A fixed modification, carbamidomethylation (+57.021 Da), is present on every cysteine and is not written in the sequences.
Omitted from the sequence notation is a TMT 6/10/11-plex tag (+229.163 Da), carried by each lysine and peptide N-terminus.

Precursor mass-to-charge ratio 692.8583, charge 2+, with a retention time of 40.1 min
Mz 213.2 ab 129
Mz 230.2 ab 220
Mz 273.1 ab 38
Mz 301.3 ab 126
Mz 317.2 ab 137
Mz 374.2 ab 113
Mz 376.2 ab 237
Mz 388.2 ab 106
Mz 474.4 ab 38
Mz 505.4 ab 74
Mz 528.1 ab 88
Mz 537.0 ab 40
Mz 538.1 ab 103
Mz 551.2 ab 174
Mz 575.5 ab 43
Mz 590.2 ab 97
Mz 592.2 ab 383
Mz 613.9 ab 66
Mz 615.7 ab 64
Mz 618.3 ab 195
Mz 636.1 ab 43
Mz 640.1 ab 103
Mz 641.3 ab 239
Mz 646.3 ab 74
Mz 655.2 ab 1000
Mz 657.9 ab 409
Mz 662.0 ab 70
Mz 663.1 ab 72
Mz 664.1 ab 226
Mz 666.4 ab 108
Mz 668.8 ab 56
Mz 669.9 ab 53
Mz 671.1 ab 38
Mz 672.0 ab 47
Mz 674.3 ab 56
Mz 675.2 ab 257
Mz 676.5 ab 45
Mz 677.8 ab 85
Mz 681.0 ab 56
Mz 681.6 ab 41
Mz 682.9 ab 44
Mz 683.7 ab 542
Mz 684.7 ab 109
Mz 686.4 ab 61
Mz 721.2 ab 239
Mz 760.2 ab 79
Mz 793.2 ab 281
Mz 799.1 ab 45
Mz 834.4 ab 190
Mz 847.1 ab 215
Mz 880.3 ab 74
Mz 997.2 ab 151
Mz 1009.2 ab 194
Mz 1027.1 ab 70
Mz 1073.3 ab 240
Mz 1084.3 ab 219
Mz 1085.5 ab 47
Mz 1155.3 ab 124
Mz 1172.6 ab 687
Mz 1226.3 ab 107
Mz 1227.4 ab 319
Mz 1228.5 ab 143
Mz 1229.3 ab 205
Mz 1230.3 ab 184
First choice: LMTANSPEVHG, 0.99
Bonds covered: 6 of 10 | Taxon: Mus musculus | Order not shown by the fragments: L1-A4, P7-E8
Peak assignments:
Mz 213.2 ab 129 ann n/a
Mz 230.2 ab 220 ann n/a
Mz 273.1 ab 38 ann n/a
Mz 301.3 ab 126 ann n/a
Mz 317.2 ab 137 ann n/a
Mz 374.2 ab 113 ann n/a
Mz 376.2 ab 237 ann n/a
Mz 388.2 ab 106 ann n/a
Mz 474.4 ab 38 ann n/a
Mz 505.4 ab 74 ann n/a
Mz 528.1 ab 88 ann n/a
Mz 537.0 ab 40 ann n/a
Mz 538.1 ab 103 ann y5
Mz 551.2 ab 174 ann n/a
Mz 575.5 ab 43 ann n/a
Mz 590.2 ab 97 ann n/a
Mz 592.2 ab 383 ann n/a
Mz 613.9 ab 66 ann n/a
Mz 615.7 ab 64 ann n/a
Mz 618.3 ab 195 ann a4
Mz 636.1 ab 43 ann n/a
Mz 640.1 ab 103 ann n/a
Mz 641.3 ab 239 ann n/a
Mz 646.3 ab 74 ann b4
Mz 655.2 ab 1000 ann b10^2
Mz 657.9 ab 409 ann n/a
Mz 662.0 ab 70 ann n/a
Mz 663.1 ab 72 ann n/a
Mz 664.1 ab 226 ann n/a
Mz 666.4 ab 108 ann n/a
Mz 668.8 ab 56 ann n/a
Mz 669.9 ab 53 ann n/a
Mz 671.1 ab 38 ann n/a
Mz 672.0 ab 47 ann n/a
Mz 674.3 ab 56 ann n/a
Mz 675.2 ab 257 ann n/a
Mz 676.5 ab 45 ann n/a
Mz 677.8 ab 85 ann n/a
Mz 681.0 ab 56 ann n/a
Mz 681.6 ab 41 ann n/a
Mz 682.9 ab 44 ann n/a
Mz 683.7 ab 542 ann precursor-H2O^2
Mz 684.7 ab 109 ann n/a
Mz 686.4 ab 61 ann n/a
Mz 721.2 ab 239 ann y7-H2O
Mz 760.2 ab 79 ann b5
Mz 793.2 ab 281 ann y8-NH3
Mz 799.1 ab 45 ann n/a
Mz 834.4 ab 190 ann n/a
Mz 847.1 ab 215 ann b6
Mz 880.3 ab 74 ann n/a
Mz 997.2 ab 151 ann n/a
Mz 1009.2 ab 194 ann n/a
Mz 1027.1 ab 70 ann n/a
Mz 1073.3 ab 240 ann b8
Mz 1084.3 ab 219 ann n/a
Mz 1085.5 ab 47 ann n/a
Mz 1155.3 ab 124 ann b9-NH3
Mz 1172.6 ab 687 ann b9
Mz 1226.3 ab 107 ann n/a
Mz 1227.4 ab 319 ann n/a
Mz 1228.5 ab 143 ann n/a
Mz 1229.3 ab 205 ann n/a
Mz 1230.3 ab 184 ann n/a

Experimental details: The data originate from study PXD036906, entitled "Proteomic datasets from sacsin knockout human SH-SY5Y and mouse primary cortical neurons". Sample species: Mus musculus. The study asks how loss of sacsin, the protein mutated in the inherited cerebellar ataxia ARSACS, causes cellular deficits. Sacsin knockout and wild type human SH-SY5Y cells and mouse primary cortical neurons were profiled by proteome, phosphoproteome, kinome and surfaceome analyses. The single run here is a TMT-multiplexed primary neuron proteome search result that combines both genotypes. Protein cleavage by trypsin. The data were collected using CID fragmentation. The fragment scans are low resolution (about ±0.5 m/z).